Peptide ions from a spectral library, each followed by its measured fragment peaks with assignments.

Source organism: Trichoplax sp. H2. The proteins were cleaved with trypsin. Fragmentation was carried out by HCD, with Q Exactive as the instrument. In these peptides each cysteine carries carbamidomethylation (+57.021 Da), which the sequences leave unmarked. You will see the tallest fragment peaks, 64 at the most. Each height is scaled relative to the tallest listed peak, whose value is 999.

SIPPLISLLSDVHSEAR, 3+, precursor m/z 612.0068
129.1017,488
130.0847,46
136.0747,130
143.1174,229
147.1121,55
171.1116,191
173.1275,854 [a2]
175.1180,268 [y1]
183.1486,338 [internal-IP-CO]
184.0723,210
195.1124,51 [internal-PP]
197.1272,52
199.1069,70
201.1224,258 [b2]
211.1431,315 [internal-IP]
215.1375,43
219.1485,41
225.0979,42 [internal-HS]
227.0999,278
228.1326,57
233.1629,56
237.1329,61 [internal-VH]
246.1543,252 [y2]
251.1497,41
291.1419,45 [y5-H2O++]
300.1461,428 [y5++]
308.1939,128 [internal-IPP]
324.2271,56 [internal-PLI]
340.1838,53
349.6806,416 [y6++]
355.0679,48
357.0656,163
375.1970,53 [y3]
411.2575,45 [internal-PLIS]
421.2782,68 [internal-IPPL]
425.2112,59
450.7101,52 [y8++]
462.2282,426 [y4]
506.3269,40
508.3130,46 [b5]
512.9482,210 [y14+++]
515.3230,59
539.2950,134
545.2974,999 [y15+++]
563.7900,40 [y10++]
599.2863,272 [y5]
607.3068,175 [y11++]
621.3935,39 [b6]
630.3496,41
663.8560,123 [y12++]
698.3577,75 [y6]
720.3849,65 [y13++]
768.9127,145 [y14++]
769.4153,171 [y14++ iso1]
817.4456,269 [y15++]
817.9473,317 [y15++ iso1]
842.4975,46
900.4132,143 [y8]
936.5364,265
981.5094,41
1013.4951,153 [y9]
1024.4889,43
1213.6097,117 [y11]
1254.5228,40
Estimated confidence: high, 99%

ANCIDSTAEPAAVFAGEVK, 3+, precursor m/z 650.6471
96.7592,87
102.0552,583 [immonium E]
120.0806,263 [immonium F]
129.1022,519 [y1-H2O]
130.0860,206 [y1-NH3]
133.0430,92 [immonium C(cam)]
136.0755,781
141.1020,223
143.1176,142
147.1125,384 [y1]
157.0605,109
169.0967,269
171.0763,91
171.1124,184
175.1187,151
181.0607,123
185.0551,130
186.0875,129 [b2]
197.1279,116
198.0868,98
199.0710,224
199.1799,204
201.0860,115
201.1227,321
215.1388,365
216.0975,843
217.0818,82
226.0816,436
227.1734,132
229.1168,180
240.1343,266
243.1334,340
244.0921,999
246.1803,154 [y2]
249.1591,473
255.1081,87
258.1450,123
260.1956,84
277.1534,133
312.1546,103
340.1520,115
346.1137,112 [b3]
347.2282,328
357.1761,380
392.1798,408
399.2248,114
432.2457,155 [y4]
494.7739,195 [y10++]
503.2825,135 [y5]
510.2899,185
538.2852,271
581.3273,154
728.3965,165
749.4153,144 [y7]
815.4294,511
820.4543,292 [y8]
891.4929,116 [y9]
926.4681,171
944.4702,561
978.4990,90
988.5455,304 [y10]
1057.5503,558
1075.5621,274
1176.5970,84
Estimated confidence: high, 99%

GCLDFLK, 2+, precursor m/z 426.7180
69.0705,17
70.0657,402
72.0814,164
74.0605,46
75.0559,298
84.0450,37
84.0812,131 [immonium K-NH3]
86.0968,999 [immonium L/I]
92.2215,10
96.7575,75
101.0710,98
110.0714,50
120.0809,170 [immonium F]
122.1514,10
127.0502,14
128.1064,11
129.1020,133 [y1-H2O]
130.0866,99 [y1-NH3]
136.0755,64
143.1170,11
147.1122,128 [y1]
155.1183,14
157.0953,12
158.0930,12
169.1330,88
173.1280,126
175.1185,58
183.1123,12
186.1241,11
187.1435,12
190.0637,21 [a2]
197.1283,18
199.1801,160
201.0328,101
201.1237,43
204.1328,76
215.1383,17
218.0592,102 [b2]
220.2035,12
221.1274,46
227.1750,23
246.1277,12
260.1957,47 [y2]
266.1618,11
317.2172,12
376.1845,45 [internal-LDF]
382.1977,16
396.1889,10
396.6952,13
407.2640,47 [y3]
473.3077,11
522.2891,66 [y4]
566.3116,13
581.2802,15
635.3732,46 [y5]
726.3752,10
Estimated confidence: high, 99%

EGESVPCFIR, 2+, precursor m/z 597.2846
84.0448,204 [immonium E-H2O]
84.0811,182
86.0968,905 [immonium L/I]
87.0556,62
96.7543,52
101.0713,77
102.0553,229 [a1]
110.0714,385
120.0808,177 [immonium F]
127.0861,29
129.1021,194
130.0497,118
130.0865,111
136.0753,219
141.0651,47
141.1020,59
143.1177,309
147.1125,177
155.0808,158
169.0602,137 [b2-H2O]
171.1123,70
173.1279,58
175.1188,214 [y1]
185.1645,320
187.0709,98 [b2]
187.1070,32
187.1433,55
199.0703,101
199.1069,97
201.1231,58
203.1025,104
212.1023,84
213.0860,60
213.1588,113
215.1388,69
217.0814,55
223.1547,84
227.1023,103
231.0971,74
243.1087,53
251.1491,105
261.9717,65
263.0685,53
270.1067,58
291.0449,49
298.1018,99 [b3-H2O]
346.6811,170 [y5++]
367.1234,173
373.2068,125
385.1349,123 [b4-H2O]
425.2138,83
438.1962,65
482.2387,104
491.2435,481
538.2982,82
669.3339,67
692.3540,999 [y5]
770.3969,48
791.4085,72
827.4088,88
830.5076,32
878.4467,84 [y7]
884.4313,237
981.4785,158
Estimated confidence: high, 99%

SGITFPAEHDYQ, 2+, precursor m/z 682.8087
95.4849,39
96.7530,41
96.7598,93
110.0714,80 [immonium H]
120.0805,195 [immonium F]
129.1021,100
130.0495,231 [y1-NH3]
136.0755,119 [immonium Y]
142.1220,34
143.1182,68
145.0611,73 [b2]
147.0759,276 [y1]
175.1187,73
187.1437,108 [internal-IT-CO]
197.1281,135 [internal-IT-H2O]
203.1171,42
213.1234,41
215.1384,258 [internal-IT]
217.0812,29
221.1283,333 [internal-TF-CO]
230.1490,119 [a3]
231.1113,76 [internal-TF-H2O]
247.1072,90
249.1225,122 [internal-TF]
253.0924,120 [internal-HD]
254.1494,92 [internal-GIT-H2O]
258.1447,330 [b3]
267.1072,68 [internal-EH]
272.1609,74 [internal-GIT]
296.1593,30
298.1396,35 [internal-PAE]
299.1735,36
310.1382,43 [y2]
341.1810,442 [b4-H2O]
357.1540,119
359.1919,331 [b4]
360.1902,121
375.1653,183
382.1355,38 [internal-EHD]
393.1750,45
416.1543,78 [internal-HDY]
430.1814,177 [y7++]
435.1974,118 [internal-PAEH]
443.2283,106
460.2556,41
461.2421,39
478.2631,101 [a5]
488.2496,135 [b5-H2O]
506.2598,85 [b5]
532.2137,39
544.2104,30 [y4-H2O]
550.2258,398 [internal-PAEHD]
562.2256,302 [y4]
679.3015,41
691.2664,42 [y5]
713.2865,188 [internal-PAEHDY]
762.2941,30 [y6]
798.3466,32
841.3333,36
859.3564,999 [y7]
961.3917,31
1006.4261,289 [y8]
1107.4626,167 [y9]
1151.4812,31
Estimated confidence: high, 99%